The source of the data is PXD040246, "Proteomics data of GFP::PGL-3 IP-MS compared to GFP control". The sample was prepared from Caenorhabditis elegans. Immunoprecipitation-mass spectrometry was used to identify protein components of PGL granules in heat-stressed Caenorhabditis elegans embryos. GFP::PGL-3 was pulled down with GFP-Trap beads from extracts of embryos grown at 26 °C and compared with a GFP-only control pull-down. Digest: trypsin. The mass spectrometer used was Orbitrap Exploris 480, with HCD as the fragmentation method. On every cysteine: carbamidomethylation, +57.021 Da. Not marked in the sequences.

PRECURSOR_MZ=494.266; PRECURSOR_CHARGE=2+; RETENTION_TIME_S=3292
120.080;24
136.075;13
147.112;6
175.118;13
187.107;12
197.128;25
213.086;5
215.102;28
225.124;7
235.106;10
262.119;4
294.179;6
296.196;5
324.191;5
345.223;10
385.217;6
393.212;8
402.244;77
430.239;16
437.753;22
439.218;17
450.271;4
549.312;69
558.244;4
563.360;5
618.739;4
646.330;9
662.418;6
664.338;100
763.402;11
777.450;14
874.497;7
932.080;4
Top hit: (-17.03)-QVLDGAVFR
Confidence in the match: 0.85
Modified residues: cyclisation to pyroglutamate on the N-terminus
Calculated monoisotopic mass: 986.5185 Da
Matched intensity: 47%
Backbone bonds with an ion: 3 of 8
From protein: Piwi-like protein ergo-1 (ergo-1, O61931)
Protein positions: 639-647
Protein's organism: Caenorhabditis elegans
Order not shown by the fragments: Q1-L3, G5-F8
Annotated peaks:
  664.338 y(6)
  549.312 y(5)
  120.080 imm. F
  439.218 b(4)
  430.239 y(8)-NH3++
  175.118 y(1)
  646.330 y(6)-H2O
  324.191 b(3)
  296.196 a(3)